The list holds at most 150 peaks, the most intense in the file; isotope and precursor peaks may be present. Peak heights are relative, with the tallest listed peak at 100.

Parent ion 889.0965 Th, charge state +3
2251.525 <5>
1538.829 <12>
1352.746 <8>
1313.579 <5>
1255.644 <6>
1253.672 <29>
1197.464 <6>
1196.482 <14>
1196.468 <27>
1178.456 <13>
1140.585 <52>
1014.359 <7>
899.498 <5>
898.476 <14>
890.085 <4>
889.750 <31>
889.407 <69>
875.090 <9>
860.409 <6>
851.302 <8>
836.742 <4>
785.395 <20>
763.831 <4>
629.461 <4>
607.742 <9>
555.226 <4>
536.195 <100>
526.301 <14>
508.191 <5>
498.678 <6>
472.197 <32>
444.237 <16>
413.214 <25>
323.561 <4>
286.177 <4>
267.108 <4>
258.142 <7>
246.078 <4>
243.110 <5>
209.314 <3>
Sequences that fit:
- RMPC(triox)AEDYLSVVLNQLC(cam)VLHEK, strong, 85%
Modifications: trioxidation on C4 and carbamidomethylation on C17
Chemical formula: C113H185N31O37S3
Monoisotopic mass: 2664.2710 Da
Cleavages seen: 12 of 21
From protein: Albumin (ALB, P02768)
Residues: 469-490
Protein's organism: Homo sapiens
Fragment matches: int(NQ) 243.110, y2-H2O 258.142, int(HE) 267.108, int(SVV) 286.177, y3 413.214, b8-H2O(2+) 498.678, y4 526.301, b4 536.195, b9-H2O(2+) 555.226, b10(2+) 607.742, y6 785.395, b7 851.302, y7 898.476, y15-NH3(2+) 899.498, b8 1014.359, y9 1140.585, b10-H2O 1196.468, b10-H2O isotope 1197.464, y10 1253.672, y11 1352.746, y13 1538.829

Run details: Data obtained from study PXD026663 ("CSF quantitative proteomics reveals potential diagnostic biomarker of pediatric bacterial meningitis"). The sample was obtained from Homo sapiens. Sample details: material: cerebrospinal fluid. Digested with trypsin. The peptides were measured on Q Exactive. Charge deconvolution was applied to those fragments whose charge was readable.